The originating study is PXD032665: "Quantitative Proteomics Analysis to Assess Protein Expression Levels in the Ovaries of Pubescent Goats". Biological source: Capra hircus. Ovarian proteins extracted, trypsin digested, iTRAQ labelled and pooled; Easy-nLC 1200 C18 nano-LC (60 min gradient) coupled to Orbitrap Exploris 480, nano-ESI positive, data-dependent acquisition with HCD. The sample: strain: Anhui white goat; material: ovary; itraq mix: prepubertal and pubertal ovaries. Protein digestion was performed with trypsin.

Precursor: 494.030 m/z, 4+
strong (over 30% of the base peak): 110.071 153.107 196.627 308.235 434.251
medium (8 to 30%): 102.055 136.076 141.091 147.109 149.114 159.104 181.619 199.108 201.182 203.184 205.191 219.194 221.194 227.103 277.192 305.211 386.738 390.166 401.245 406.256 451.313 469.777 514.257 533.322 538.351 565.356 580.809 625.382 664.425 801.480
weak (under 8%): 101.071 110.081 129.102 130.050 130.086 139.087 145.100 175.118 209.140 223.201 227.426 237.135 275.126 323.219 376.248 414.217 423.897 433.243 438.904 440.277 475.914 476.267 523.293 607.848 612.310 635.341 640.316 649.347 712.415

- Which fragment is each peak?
  y1 at 451.31 | y2 at 565.36 | y3 at 664.43 | y4 at 801.48 | y4^2 at 401.25 | y5^2 at 469.78 | y7^2 at 607.85 | b1 at 434.25 | b2 at 533.32 | a1 at 406.26 | int. PEY at 390.17 | E immonium at 102.06 | H immonium at 110.07 | Y immonium at 136.08 | cleaved tag at 305.21

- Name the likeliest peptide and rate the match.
  [iTRAQ8plex]-EVPEYLHHVNK[iTRAQ8plex]
Conf.: near certain

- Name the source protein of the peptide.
  Cullin-4B (CUL4B, A0A452FK65), residues 523 to 533.

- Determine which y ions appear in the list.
  y1, y2, y3, y4, y5 and y7.

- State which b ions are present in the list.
  b1 and b2.